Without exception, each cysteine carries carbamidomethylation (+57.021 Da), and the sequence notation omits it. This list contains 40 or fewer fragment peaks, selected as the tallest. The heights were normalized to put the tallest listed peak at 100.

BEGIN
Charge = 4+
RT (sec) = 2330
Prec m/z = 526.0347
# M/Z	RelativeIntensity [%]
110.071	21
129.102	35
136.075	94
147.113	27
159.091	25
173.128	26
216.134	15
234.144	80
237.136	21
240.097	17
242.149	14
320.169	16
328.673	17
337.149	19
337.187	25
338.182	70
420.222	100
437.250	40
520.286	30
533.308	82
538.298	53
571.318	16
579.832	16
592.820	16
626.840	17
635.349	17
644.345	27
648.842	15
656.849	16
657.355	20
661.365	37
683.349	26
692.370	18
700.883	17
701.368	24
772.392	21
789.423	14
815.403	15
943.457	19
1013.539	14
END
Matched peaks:
* 147.113 = y1 +K
* 234.144 = y2 +S
* 420.222 = y3 +W
* 533.308 = y4 +L
* 661.365 = y5 +Q
* 789.423 = y6 +Q
* 579.832 = y9^2 +KLQ
* 700.883 = y11^2 +NQ
* 338.182 = b3 +SLH
* 437.250 = b4 +V
* 538.298 = b5 +T
* 701.368 = b6 +Y
* 815.403 = b7 +N
* 943.457 = b8 +Q
* 592.820 = b10^2 +KL
* 656.849 = b11^2 +Q
* 129.102 = y1-H2O
* 216.134 = y2-H2O
* 644.345 = y5-NH3
* 772.392 = y6-NH3
* 1013.539 = y8-NH3
* 571.318 = y9-NH3^2
* 635.349 = y10-NH3^2
* 692.370 = y11-NH3^2
* 320.169 = b3-H2O
* 520.286 = b5-H2O
* 683.349 = b6-H2O
* 173.128 = a2
* 237.136 = internal HV
* 242.149 = internal LQ
* 110.071 = imm(H)
* 136.075 = imm(Y)
* 159.091 = imm(W)
* 657.355 = b11^2 iso1
Match: SLHVTYNQKLQQQLWSK
Confidence in the match: 0.99
Other contenders: none found
Explained intensity: 91%
Backbone bonds with an ion: 13 of 16
Protein's organism: Homo sapiens
Measured neutral mass: 2100.110 Da

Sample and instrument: Source species: Homo sapiens. The peptides result from digestion with trypsin. Fragmentation type: HCD.